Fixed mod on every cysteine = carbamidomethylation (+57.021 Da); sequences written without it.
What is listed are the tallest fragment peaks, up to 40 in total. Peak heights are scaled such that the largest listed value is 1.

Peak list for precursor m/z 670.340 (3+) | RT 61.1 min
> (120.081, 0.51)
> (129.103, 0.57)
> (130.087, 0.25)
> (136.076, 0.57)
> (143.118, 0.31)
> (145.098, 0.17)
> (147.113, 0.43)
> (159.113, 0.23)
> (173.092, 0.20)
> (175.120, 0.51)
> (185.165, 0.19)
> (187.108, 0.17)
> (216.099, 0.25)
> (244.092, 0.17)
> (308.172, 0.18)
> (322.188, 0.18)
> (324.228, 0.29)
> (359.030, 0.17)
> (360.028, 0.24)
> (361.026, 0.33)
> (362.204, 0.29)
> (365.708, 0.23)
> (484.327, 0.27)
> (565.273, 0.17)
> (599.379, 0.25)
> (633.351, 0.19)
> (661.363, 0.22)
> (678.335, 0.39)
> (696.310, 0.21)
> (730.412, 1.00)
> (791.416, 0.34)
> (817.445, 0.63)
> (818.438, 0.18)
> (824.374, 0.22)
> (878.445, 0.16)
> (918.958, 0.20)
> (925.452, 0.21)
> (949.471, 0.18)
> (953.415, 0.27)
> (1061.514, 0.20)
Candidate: GLHANANLSADQSPSALSAGK (near certain, 99%)
Share of listed intensity explained: 52%
Bond coverage: 10 of 20
From protein: PDZ and LIM domain protein 5 (PDLIM5, Q96HC4)
Organism: Homo sapiens
Fragment annotation:
> (120.081, 0.51) ?
> (129.103, 0.57) y1-H2O
> (130.087, 0.25) y1-NH3
> (136.076, 0.57) ?
> (143.118, 0.31) a2
> (145.098, 0.17) ?
> (147.113, 0.43) y1
> (159.113, 0.23) ?
> (173.092, 0.20) y4-NH3++
> (175.120, 0.51) ?
> (185.165, 0.19) ?
> (187.108, 0.17) y2-NH3
> (216.099, 0.25) internal QS
> (244.092, 0.17) internal DQ
> (308.172, 0.18) b3
> (322.188, 0.18) internal LHA
> (324.228, 0.29) ?
> (359.030, 0.17) ?
> (360.028, 0.24) ?
> (361.026, 0.33) ?
> (362.204, 0.29) y4
> (365.708, 0.23) y8++
> (484.327, 0.27) ?
> (565.273, 0.17) ?
> (599.379, 0.25) ?
> (633.351, 0.19) y7
> (661.363, 0.22) ?
> (678.335, 0.39) b7
> (696.310, 0.21) ?
> (730.412, 1.00) y8
> (791.416, 0.34) b8
> (817.445, 0.63) y9
> (818.438, 0.18) ?
> (824.374, 0.22) ?
> (878.445, 0.16) b9
> (918.958, 0.20) ?
> (925.452, 0.21) ?
> (949.471, 0.18) b10
> (953.415, 0.27) ?
> (1061.514, 0.20) ?

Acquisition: The sample was obtained from Homo sapiens. Recorded for this sample: run type: fraction series; strain: HEK293; material: cells; dose: 250 µg peptide; fraction: 06. How were the ions fragmented? By HCD.